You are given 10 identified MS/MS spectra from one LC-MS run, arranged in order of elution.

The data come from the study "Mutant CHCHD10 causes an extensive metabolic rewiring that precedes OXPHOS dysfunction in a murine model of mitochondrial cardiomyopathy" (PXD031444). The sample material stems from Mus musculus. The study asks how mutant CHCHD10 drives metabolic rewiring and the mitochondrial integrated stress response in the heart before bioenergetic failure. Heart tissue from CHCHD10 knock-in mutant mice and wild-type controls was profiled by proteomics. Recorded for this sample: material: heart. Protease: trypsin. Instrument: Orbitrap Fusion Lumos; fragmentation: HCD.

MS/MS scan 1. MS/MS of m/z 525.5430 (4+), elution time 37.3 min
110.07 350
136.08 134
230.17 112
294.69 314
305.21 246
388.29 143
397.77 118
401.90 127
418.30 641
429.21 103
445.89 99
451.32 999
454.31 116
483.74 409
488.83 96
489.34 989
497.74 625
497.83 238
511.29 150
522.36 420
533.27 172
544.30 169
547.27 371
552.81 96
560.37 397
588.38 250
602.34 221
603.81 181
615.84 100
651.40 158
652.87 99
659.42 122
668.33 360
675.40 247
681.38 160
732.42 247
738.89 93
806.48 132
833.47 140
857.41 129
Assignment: (tmtpro)-DGHDQHVLELEAK(tmtpro)
Certainty: 0.99
Mods: a TMTpro tag on the N-terminus and a TMTpro tag on K13
Formula: C79[13C]14H149N21[15N]4O29
Intensity explained: 39%
Fragment matches: 110.07 (imm. H), 305.21 (intact tag), 429.21 (b5 2+), 445.89 (b9 3+), 451.32 (y1), 497.74 (b6 2+), 522.36 (y2), 547.27 (b7 2+), 603.81 (b8 2+), 651.40 (y3), 668.33 (b9 2+), 857.41 (b5)

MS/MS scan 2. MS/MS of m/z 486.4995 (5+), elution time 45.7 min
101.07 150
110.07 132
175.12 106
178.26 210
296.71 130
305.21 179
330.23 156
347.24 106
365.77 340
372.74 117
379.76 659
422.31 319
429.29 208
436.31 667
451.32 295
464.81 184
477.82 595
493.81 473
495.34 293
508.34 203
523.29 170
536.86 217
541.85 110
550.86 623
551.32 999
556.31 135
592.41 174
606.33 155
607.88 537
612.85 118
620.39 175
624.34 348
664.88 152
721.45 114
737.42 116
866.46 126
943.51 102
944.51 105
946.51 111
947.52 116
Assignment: (tmtpro)-RVVVITQNIDELHRK(tmtpro)
Certainty: 0.99
Mods: a TMTpro tag on the N-terminus and a TMTpro tag on K15
Formula: C95[13C]14H188N28[15N]4O29
Intensity explained: 59%
Fragment matches: 101.07 (imm. Q), 110.07 (imm. H), 305.21 (intact tag), 330.23 (b3 2+), 372.74 (y3 2+), 379.76 (b4 2+), 429.29 (y4 2+), 436.31 (b5 2+), 451.32 (y1), 477.82 (b6-H2O 2+), 493.81 (y5 2+), 541.85 (b7-H2O 2+), 550.86 (b7 2+), 551.32 (y6 2+), 607.88 (b8 2+), 664.88 (y8 2+)

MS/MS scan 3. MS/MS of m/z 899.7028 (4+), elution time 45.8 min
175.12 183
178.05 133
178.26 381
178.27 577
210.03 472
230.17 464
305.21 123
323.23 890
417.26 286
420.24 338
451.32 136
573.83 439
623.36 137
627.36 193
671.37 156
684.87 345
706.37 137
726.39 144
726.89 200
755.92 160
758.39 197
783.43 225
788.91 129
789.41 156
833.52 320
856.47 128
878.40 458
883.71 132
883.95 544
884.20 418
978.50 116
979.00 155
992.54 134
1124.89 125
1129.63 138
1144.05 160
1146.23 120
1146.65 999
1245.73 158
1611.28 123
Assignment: (tmtpro)-DSAQK(tmtpro)DDM(ox)IFEDC(cam)GNVPSEPK(tmtpro)ER
Certainty: 0.90
Mods: a TMTpro tag on the N-terminus, a TMTpro tag on K5, oxidation on M8, carbamidomethylation on C13 and a TMTpro tag on K21
Formula: C133[13C]21H246N34[15N]6O53S2
Intensity explained: 42%
Fragment matches: 175.12 (y1), 305.21 (intact tag), 417.26 (y4 2+), 420.24 (b1), 573.83 (y7 2+), 623.36 (y8 2+), 627.36 (b6 2+), 671.37 (y9-H2O 2+), 684.87 (b7 2+), 706.37 (b4), 758.39 (b8 2+), 788.91 (y11 2+), 789.41 (y11 2+ 13C), 833.52 (y4), 883.71 (precursor-CH4SO 4+), 1129.63 (y7-NH3), 1146.65 (y7), 1245.73 (y8)

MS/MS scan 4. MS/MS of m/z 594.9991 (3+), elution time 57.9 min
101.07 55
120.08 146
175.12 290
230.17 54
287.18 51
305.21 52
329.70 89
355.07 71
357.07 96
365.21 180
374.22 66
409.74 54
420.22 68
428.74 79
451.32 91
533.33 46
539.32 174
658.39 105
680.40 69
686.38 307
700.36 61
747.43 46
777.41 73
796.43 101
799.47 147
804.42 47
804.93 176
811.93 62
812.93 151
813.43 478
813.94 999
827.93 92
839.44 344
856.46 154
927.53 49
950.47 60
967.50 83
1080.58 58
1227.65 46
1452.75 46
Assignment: (tmtpro)-SFFLQPGERLER
Certainty: 0.99
Mods: a TMTpro tag on the N-terminus
Formula: C75[13C]7H128N20[15N]2O22
Intensity explained: 43%
Fragment matches: 101.07 (imm. Q), 120.08 (imm. F), 175.12 (y1), 287.18 (y4 2+), 305.21 (intact tag), 420.22 (y7-NH3 2+), 428.74 (y7 2+), 539.32 (b2), 658.39 (a3), 686.38 (b3), 796.43 (b11-NH3 2+), 799.47 (b4), 839.44 (y7-NH3), 856.46 (y7), 927.53 (b5), 967.50 (y8-NH3), 1080.58 (y9-NH3), 1227.65 (y10-NH3)

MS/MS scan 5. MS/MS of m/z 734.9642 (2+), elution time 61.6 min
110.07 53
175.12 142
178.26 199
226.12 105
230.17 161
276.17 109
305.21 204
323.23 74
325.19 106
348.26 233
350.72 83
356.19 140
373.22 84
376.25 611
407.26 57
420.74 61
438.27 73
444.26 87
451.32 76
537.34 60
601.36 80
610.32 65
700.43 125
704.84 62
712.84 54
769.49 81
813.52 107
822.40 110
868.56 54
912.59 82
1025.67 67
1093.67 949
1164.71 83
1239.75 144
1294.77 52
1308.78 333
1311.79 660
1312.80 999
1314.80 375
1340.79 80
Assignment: (tmtpro)-APQVLVLAPTR
Certainty: 0.99
Mods: a TMTpro tag on the N-terminus
Formula: C61[13C]7H118N16[15N]2O17
Intensity explained: 48%
Fragment matches: 175.12 (y1), 226.12 (internal PQ), 276.17 (y2), 305.21 (intact tag), 325.19 (internal PQV), 348.26 (a1), 356.19 (y3-NH3), 373.22 (y3), 376.25 (b1), 438.27 (internal PQVL), 444.26 (y4), 537.34 (internal PQVLV), 601.36 (b3), 700.43 (b4), 769.49 (y7), 813.52 (b5), 868.56 (y8), 912.59 (b6), 1025.67 (b7), 1093.67 (y10)

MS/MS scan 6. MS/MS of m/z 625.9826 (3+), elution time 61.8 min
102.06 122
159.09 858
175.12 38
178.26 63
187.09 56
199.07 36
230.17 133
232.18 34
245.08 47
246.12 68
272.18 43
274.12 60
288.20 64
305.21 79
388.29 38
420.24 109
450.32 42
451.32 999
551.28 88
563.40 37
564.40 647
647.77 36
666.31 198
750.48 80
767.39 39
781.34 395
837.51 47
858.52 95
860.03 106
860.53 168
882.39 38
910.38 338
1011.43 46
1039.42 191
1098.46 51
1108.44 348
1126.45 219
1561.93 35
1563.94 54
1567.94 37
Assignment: (tmtpro)-DMDDEESWIK(tmtpro)
Certainty: 0.99
Mods: a TMTpro tag on the N-terminus and a TMTpro tag on K10
Formula: C69[13C]14H128N14[15N]4O28S
Intensity explained: 81%
Fragment matches: 102.06 (imm. E), 159.09 (imm. W), 245.08 (internal DE), 246.12 (internal SW-CO), 274.12 (internal SW), 305.21 (intact tag), 420.24 (b1), 451.32 (y1), 551.28 (b2), 564.40 (y2), 666.31 (b3), 750.48 (y3), 781.34 (b4), 837.51 (y4), 882.39 (a5), 910.38 (b5), 1011.43 (a6), 1039.42 (b6), 1098.46 (a7), 1108.44 (b7-H2O), 1126.45 (b7)

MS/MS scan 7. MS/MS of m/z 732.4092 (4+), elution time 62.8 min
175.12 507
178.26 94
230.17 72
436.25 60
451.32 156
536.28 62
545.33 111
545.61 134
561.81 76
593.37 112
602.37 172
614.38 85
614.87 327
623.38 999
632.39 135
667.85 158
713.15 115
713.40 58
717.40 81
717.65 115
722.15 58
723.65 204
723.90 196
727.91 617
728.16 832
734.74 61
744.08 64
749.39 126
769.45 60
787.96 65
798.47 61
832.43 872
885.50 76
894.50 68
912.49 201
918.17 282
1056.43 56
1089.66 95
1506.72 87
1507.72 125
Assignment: (tmtpro)-MIMATNRPDTLDPALLRPGRLDR
Certainty: 0.90
Mods: a TMTpro tag on the N-terminus
Formula: C119[13C]7H217N37[15N]2O36S2
Intensity explained: 59%
Fragment matches: 175.12 (y1), 436.25 (b1), 561.81 (b7 2+), 623.38 (y11-H2O 2+), 632.39 (y11 2+), 667.85 (b9 2+), 713.40 (y6), 727.91 (precursor-H2O 4+), 728.16 (precursor-NH3 4+), 787.96 (y14-H2O 2+), 832.43 (b12 2+), 918.17 (b22 3+)

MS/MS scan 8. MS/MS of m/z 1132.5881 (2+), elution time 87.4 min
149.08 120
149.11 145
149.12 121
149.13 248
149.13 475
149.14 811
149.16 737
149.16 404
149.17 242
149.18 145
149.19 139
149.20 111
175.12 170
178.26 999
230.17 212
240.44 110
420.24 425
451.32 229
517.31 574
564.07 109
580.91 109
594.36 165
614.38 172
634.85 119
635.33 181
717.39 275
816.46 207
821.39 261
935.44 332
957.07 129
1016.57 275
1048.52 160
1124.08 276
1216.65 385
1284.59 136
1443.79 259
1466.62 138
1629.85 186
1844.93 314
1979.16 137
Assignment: (tmtpro)-DTNGENIAESLVAEGLATR
Certainty: 0.99
Mods: a TMTpro tag on the N-terminus
Formula: C88[13C]7H159N25[15N]2O36
Intensity explained: 40%
Fragment matches: 175.12 (y1), 420.24 (b1), 517.31 (y5), 635.33 (b3), 717.39 (y7), 816.46 (y8), 821.39 (b5), 935.44 (b6), 1016.57 (y10), 1048.52 (b7), 1124.08 (precursor-NH3 2+), 1216.65 (y12), 1443.79 (y14), 1629.85 (y16), 1844.93 (y18)

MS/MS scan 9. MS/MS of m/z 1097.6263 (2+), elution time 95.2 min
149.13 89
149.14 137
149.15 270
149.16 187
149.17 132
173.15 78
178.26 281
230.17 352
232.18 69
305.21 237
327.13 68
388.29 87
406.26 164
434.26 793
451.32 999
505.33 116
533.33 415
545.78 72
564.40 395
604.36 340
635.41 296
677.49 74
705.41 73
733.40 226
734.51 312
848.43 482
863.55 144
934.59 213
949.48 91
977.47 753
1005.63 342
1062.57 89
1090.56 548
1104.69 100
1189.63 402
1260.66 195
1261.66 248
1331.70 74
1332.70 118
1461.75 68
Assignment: (tmtpro)-EVAEDELVAAEGLLK(tmtpro)
Certainty: 0.99
Mods: a TMTpro tag on the N-terminus and a TMTpro tag on K15
Formula: C85[13C]14H166N18[15N]4O32
Intensity explained: 78%
Fragment matches: 305.21 (intact tag), 406.26 (a1), 434.26 (b1), 451.32 (y1), 505.33 (a2), 533.33 (b2), 564.40 (y2), 604.36 (b3), 677.49 (y3), 705.41 (a4), 733.40 (b4), 734.51 (y4), 848.43 (b5), 863.55 (y5), 934.59 (y6), 949.48 (a6), 977.47 (b6), 1005.63 (y7), 1062.57 (a7), 1090.56 (b7), 1104.69 (y8), 1189.63 (b8), 1260.66 (b9), 1261.66 (b9 13C), 1331.70 (b10), 1332.70 (b10 13C)

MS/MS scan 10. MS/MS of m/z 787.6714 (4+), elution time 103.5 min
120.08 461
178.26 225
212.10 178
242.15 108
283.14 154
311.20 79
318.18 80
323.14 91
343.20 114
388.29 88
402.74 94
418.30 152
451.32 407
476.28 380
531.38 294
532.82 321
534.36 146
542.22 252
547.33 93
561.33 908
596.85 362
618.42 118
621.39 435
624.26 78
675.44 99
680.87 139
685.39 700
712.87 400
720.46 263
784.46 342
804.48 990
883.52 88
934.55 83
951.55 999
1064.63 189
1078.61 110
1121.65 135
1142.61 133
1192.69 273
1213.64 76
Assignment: (tmtpro)-LISGEFIGALAMSEPNAGSDVVSM(ox)K(tmtpro)
Certainty: 0.99
Mods: a TMTpro tag on the N-terminus, oxidation on M24 and a TMTpro tag on K25
Formula: C125[13C]14H229N29[15N]4O44S2
Intensity explained: 75%
Fragment matches: 120.08 (imm. F), 212.10 (internal PN), 242.15 (internal IGA), 283.14 (internal PNA), 311.20 (y3-CH4SO 2+), 318.18 (internal FIG), 343.20 (y3 2+), 418.30 (b1), 451.32 (y1), 531.38 (b2), 534.36 (y2-CH4SO), 542.22 (internal PNAGSD), 618.42 (b3), 621.39 (y3-CH4SO), 675.44 (b4), 680.87 (y11-CH4SO 2+), 685.39 (y3), 712.87 (y11 2+), 720.46 (y4-CH4SO), 784.46 (y4), 804.48 (b5), 883.52 (y5), 934.55 (y6-CH4SO), 951.55 (b6), 1064.63 (b7), 1078.61 (y8-CH4SO), 1121.65 (b8), 1142.61 (y8), 1192.69 (b9), 1213.64 (y9)